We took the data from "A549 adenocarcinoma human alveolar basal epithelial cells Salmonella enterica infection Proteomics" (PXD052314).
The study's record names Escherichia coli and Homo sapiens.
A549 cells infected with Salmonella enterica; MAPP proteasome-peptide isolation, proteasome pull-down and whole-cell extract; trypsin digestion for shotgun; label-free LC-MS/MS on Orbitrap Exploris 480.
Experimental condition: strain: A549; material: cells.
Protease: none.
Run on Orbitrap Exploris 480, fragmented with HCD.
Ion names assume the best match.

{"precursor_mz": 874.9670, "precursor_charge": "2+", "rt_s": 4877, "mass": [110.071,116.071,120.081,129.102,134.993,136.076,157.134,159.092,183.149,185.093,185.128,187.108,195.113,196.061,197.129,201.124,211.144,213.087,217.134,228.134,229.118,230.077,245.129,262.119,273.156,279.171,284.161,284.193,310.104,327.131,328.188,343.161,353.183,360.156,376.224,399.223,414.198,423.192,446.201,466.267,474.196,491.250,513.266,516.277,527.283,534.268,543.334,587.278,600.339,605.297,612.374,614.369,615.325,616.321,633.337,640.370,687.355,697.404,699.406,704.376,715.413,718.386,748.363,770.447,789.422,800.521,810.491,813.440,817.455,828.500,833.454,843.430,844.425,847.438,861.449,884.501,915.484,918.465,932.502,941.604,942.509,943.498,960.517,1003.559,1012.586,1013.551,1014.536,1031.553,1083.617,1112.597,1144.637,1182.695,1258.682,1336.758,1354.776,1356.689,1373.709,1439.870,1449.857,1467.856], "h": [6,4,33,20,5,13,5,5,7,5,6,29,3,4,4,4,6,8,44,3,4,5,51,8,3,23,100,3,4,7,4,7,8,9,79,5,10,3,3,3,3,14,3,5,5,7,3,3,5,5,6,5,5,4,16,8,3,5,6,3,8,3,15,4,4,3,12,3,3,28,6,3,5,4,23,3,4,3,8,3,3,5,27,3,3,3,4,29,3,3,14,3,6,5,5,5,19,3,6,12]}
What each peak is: 376.224 y(3)+, 120.081 imm F, 1031.553 b(10)+, 960.517 b(9)+, 861.449 b(8)+, 279.171 y(2)+, 1373.709 b(13)+, 633.337 b(6)+, 748.363 b(7)+, 491.250 y(4)+, 1144.637 b(11)+, 414.198 int(AIND), 360.156 int(DPF), 262.119 b(2)+, 343.161 int(IND), 534.268 b(5)+, 327.131 int(NDP), 833.454 a(8)+, 1258.682 b(12)+, 1356.689 b(13)-NH3+, 605.297 y(5)+, 844.425 b(8)-NH3+, 615.325 b(6)-H2O+, 516.277 b(10)++, 399.223 int(DIVA), 943.498 b(9)-NH3+, 328.188 int(VDI), 1014.536 b(10)-NH3+, 789.422 y(7)+, 843.430 b(8)-H2O+, 942.509 b(9)-H2O+, 273.156 int(SGK), 1003.559 a(10)+, 687.355 b(13)++, 1013.551 b(10)-H2O+, 587.278 y(5)-H2O+, 474.196 int(NDPF)
Peptide call: FNSGKVDIVAINDPFI (99%)
Elemental formula: C81H125N19O24
Calculated mass: 1747.9145 Da
Error: +2.8 ppm
Bond coverage: 11 of 15
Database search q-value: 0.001
From protein: Glyceraldehyde-3-phosphate dehydrogenase (GAPDH, P04406)
Position in protein: 23-38
Organism: Homo sapiens
Order not fixed by the main ion series: F1-N2, S3-K5, F15-I16